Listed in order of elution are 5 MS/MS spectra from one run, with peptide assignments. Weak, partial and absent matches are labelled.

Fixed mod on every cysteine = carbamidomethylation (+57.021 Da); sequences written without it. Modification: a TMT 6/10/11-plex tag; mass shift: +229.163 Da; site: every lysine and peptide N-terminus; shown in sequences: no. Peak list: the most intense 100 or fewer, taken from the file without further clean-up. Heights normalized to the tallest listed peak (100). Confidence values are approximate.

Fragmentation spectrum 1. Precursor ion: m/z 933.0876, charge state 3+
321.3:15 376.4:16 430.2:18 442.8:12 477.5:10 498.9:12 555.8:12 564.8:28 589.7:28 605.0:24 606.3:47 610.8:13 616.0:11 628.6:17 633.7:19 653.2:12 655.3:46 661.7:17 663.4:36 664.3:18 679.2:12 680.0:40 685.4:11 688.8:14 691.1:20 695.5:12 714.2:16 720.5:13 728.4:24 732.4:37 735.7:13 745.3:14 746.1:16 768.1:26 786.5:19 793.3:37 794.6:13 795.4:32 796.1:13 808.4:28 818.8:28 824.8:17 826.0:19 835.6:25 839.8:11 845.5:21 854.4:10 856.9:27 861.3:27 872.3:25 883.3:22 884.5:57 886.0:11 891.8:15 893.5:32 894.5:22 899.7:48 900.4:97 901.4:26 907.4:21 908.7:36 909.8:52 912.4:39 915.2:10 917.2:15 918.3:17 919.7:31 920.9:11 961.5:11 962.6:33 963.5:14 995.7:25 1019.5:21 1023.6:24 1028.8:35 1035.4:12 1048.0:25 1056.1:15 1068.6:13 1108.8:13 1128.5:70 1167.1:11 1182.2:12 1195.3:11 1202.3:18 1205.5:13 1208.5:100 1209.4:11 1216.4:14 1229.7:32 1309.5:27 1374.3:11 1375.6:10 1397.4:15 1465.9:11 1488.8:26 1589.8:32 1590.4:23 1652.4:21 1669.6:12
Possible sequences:
  SGTSTPTTPGSTAIT[Phospho]PGT[Phospho]PPSYSSR [moderate, 75%]
Neutral mass: 2796.241 Da
Assigned peaks: 793.3 y7 | 1128.5 y10 | 1309.5 y11 | 655.3 y11++ | 918.3 y17++ | 663.4 b5 | 962.6 b8 | 653.2 b12++ | 1375.6 b13 | 1488.8 b14 | 912.4 b17++ | 606.3 y11-H3PO4++ | 786.5 b15-H3PO4++ | 900.4 parent-H3PO4+++ | 664.3 b5 isotope | 963.5 b8 isotope

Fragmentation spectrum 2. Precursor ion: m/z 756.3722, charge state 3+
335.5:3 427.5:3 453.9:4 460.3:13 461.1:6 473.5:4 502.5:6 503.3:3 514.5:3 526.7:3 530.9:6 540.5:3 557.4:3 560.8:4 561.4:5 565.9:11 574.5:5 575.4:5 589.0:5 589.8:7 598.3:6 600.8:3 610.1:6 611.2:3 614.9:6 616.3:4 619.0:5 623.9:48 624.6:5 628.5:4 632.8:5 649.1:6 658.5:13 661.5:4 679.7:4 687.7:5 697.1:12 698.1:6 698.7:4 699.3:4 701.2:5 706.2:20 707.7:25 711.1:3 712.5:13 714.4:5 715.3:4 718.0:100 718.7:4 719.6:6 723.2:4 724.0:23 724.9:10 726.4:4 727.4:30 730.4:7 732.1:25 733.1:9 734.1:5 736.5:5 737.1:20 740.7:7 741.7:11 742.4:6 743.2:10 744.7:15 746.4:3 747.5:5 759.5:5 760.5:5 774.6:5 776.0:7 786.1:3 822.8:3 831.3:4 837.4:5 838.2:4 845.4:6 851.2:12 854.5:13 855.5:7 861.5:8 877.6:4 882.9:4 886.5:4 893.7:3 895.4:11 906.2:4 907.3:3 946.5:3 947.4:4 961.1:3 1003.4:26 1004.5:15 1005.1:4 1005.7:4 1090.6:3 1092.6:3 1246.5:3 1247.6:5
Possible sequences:
  FHALSS[Phospho]PQSPFPTTPTSR [moderate, 70%]
  FHALS[Phospho]SPQSPFPTTPTSR [very weak, 20%]
  FHALSSPQS[Phospho]PFPTTPTSR [very weak, 5%]
Protein match: Signal-induced proliferation-associated 1-like protein 1 (Sipa1l1, Q8C0T5)
Neutral mass: 2266.095 Da
Assigned peaks, taking the likeliest candidate: 460.3 y4 | 561.4 y5 | 759.5 y7 | 1090.6 y10 | 658.5 y12++ | 741.7 y13++ | 623.9 b9-H2O++ | 706.2 b11-H3PO4++ | 895.4 b14-H2O++ | 1003.4 y9 or b16++ | 724.0 parent-H3PO4+++

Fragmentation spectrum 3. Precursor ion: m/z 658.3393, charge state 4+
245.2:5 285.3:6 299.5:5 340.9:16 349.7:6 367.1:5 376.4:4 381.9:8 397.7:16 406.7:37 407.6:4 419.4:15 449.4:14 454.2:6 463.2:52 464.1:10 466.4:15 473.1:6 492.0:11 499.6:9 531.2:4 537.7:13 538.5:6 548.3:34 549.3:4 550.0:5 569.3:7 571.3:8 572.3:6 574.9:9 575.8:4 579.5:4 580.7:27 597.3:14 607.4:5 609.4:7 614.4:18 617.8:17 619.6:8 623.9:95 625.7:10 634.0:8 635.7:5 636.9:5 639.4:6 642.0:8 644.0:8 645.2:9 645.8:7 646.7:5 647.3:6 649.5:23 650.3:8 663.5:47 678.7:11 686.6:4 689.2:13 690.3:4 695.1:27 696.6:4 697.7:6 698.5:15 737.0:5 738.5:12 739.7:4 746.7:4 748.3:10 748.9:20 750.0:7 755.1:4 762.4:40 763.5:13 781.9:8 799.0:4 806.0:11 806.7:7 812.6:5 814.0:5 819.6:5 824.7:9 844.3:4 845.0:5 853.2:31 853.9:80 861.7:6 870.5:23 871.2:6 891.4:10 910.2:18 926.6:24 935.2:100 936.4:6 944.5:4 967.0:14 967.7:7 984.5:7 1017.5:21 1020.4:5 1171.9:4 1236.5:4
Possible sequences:
  EPIEILPNVCYT[Phospho]ACATLK [very weak, 35%]
  EPIEILPNVCY[Phospho]TACATLK [very weak, 30%]
  EPIEILPNVCYTACAT[Phospho]LK [very weak, 20%]
Protein match: BTB/POZ domain-containing protein 1 (Btbd1, P58544)
Neutral mass: 2629.328 Da
Assigned peaks, taking the likeliest candidate: 376.4 y1 | 1236.5 y8 | 748.3 y10++ | 853.9 y12++ | 967.0 y14++ | 569.3 b3 | 617.8 b9++ | 689.2 b10-H2O++ | 936.4 b14-H3PO4++ | 634.0 parent-H3PO4++++

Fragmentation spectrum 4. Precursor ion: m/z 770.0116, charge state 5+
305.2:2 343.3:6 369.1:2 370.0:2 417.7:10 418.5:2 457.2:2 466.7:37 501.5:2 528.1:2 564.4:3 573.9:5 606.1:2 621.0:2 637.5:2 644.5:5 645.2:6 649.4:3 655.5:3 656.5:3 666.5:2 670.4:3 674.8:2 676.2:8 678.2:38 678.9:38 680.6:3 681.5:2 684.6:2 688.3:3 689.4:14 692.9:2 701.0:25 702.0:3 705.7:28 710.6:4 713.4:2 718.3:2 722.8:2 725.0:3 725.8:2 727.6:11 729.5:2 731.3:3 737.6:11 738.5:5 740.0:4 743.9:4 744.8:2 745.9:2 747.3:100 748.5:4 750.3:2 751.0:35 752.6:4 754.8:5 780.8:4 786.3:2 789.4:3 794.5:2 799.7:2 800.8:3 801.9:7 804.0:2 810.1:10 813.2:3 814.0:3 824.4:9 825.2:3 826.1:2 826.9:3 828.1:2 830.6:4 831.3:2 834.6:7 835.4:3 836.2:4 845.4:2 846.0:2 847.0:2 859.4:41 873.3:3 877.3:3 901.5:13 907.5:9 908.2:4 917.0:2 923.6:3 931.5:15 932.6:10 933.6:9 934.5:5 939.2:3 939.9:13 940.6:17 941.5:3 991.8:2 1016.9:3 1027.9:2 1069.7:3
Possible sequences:
  LPPGKPGVGDVSRPFS[Phospho]PPIHSSS[Phospho]PPPIAPLAR [weak, 50%]
  LPPGKPGVGDVSRPFS[Phospho]PPIHS[Phospho]SSPPPIAPLAR [very weak, 15%]
  LPPGKPGVGDVSRPFS[Phospho]PPIHSS[Phospho]SPPPIAPLAR [very weak, 10%]
  LPPGKPGVGDVS[Phospho]RPFSPPIHSSS[Phospho]PPPIAPLAR [very weak, 10%]
Protein match: SH3-containing GRB2-like protein 3-interacting protein 1 (Sgip1, Q8VD37)
Neutral mass: 3845.022 Da
Assigned peaks, taking the likeliest candidate: 737.6 y7 | 834.6 y8 | 417.7 y8++ | 931.5 y9 | 466.7 y9++ | 705.7 y13++ | 859.4 y16++ | 824.4 y22+++ | 343.3 b1 | 689.4 b10++ | 810.1 y16-H3PO4++ | 1016.9 b16-H3PO4++ | 835.4 y8 isotope | 932.6 y9 isotope

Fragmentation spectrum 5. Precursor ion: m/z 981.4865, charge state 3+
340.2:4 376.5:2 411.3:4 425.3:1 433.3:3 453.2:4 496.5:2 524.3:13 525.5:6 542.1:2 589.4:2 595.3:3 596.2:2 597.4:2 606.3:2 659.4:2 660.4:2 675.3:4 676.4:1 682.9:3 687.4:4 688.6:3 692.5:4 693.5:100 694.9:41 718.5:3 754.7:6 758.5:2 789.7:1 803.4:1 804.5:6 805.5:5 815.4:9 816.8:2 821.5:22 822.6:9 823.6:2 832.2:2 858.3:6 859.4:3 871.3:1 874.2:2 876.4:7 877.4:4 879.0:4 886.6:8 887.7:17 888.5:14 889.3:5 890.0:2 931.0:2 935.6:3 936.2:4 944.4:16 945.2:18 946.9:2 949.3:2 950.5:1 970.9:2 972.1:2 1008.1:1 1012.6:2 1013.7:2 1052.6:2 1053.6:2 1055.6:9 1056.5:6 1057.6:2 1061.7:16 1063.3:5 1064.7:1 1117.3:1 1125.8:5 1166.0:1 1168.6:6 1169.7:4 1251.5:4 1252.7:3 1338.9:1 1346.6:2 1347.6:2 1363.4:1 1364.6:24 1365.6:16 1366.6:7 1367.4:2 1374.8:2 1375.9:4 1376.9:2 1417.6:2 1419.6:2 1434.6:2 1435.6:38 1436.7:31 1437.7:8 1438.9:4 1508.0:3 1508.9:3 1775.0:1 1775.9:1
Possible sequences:
  TFCGT[Phospho]PDYIAPEIIAYQPYGK [moderate, 80%]
  T[Phospho]FCGTPDYIAPEIIAYQPYGK [very weak, 15%]
Neutral mass: 2941.438 Da
Assigned peaks, taking the likeliest candidate: 433.3 y2 | 693.5 y4 | 821.5 y5 | 411.3 y5++ | 1055.6 y7 | 1168.6 y8 | 754.7 y11++ | 876.4 b5 | 1251.5 b8 | 1364.6 b9 | 1435.6 b10 | 887.7 b13++ | 944.4 b14++ | 1061.7 b16++ | 804.5 y5-NH3 | 858.3 b5-H2O | 1417.6 b10-H2O | 1434.6 b11-H3PO4 | 879.0 b13-H2O++ | 935.6 b14-H2O++ | 822.6 y5 isotope | 859.4 b5-H2O isotope | 877.4 b5 isotope | 1056.5 y7 isotope | 1169.7 y8 isotope | 1365.6 b9 isotope | 1436.7 b10 isotope

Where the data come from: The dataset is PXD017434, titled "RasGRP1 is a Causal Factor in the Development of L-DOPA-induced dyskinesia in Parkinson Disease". Source species: Mus musculus. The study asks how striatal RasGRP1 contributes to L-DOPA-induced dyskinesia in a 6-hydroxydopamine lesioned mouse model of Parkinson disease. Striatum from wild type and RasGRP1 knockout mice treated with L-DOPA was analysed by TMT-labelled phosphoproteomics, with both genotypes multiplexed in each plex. The sample: material: striatum; treatment: L-DOPA; extract: phosphopeptide enrichment (Fe-NTA). The digesting enzyme was trypsin. Data were collected with CID fragmentation on Orbitrap Fusion. Fragment m/z values are accurate only to about 0.5.